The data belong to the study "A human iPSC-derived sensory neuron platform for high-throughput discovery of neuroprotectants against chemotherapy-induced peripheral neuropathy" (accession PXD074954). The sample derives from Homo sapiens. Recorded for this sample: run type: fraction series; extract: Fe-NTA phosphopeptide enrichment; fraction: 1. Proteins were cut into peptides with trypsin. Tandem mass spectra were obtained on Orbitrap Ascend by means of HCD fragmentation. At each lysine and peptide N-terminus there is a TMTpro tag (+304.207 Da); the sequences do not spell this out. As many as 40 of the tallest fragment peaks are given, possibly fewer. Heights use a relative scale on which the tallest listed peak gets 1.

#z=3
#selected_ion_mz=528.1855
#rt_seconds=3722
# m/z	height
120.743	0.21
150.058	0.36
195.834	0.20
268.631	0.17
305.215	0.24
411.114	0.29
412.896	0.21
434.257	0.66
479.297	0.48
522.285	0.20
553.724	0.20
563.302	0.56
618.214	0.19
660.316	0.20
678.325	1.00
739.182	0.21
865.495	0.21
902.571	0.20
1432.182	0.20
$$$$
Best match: EEDES[Phospho]DDDNM
Reliability: probable, 90%
Molecular formula: C51[13C]7H89N12[15N]2O33PS
Calculated mass: 1581.5350 Da
Explained intensity: 50%
Protein: Proteasome subunit alpha type-3 (PSMA3, P25788)
Location: 246-255
Protein's organism: Homo sapiens
Observed mass: 1581.535 Da
Matched peaks: y(1) 150.06, intact tag 305.22, b(1) 434.26, b(2) 563.30, b(3)-H2O 660.32, b(3) 678.33